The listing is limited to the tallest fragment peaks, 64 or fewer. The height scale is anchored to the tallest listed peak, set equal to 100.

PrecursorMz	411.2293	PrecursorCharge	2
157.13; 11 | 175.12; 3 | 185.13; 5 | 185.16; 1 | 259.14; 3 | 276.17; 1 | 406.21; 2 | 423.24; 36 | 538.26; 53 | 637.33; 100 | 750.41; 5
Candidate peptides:
  ALVN(+0.98)FTR (very high)
Formula: C37H60N10O11
Calculated mass: 820.4443 Da
Precursor error: -0.3 ppm
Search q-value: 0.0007
Protein's organism: Homo sapiens
Observed mass: 820.444 Da
Ions assigned:
157.13; 11 = a2 | 175.12; 3 = y1 | 185.13; 5 = b2 | 185.16; 1 = ? | 259.14; 3 = y2-NH3 | 276.17; 1 = y2 | 406.21; 2 = y3-NH3 | 423.24; 36 = y3 | 538.26; 53 = y4 | 637.33; 100 = y5 | 750.41; 5 = y6

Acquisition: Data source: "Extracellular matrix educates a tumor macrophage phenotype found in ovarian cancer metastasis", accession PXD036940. Organism of origin: Homo sapiens. Proteins were cut into peptides with trypsin. For these measurements the instrument was Q Exactive.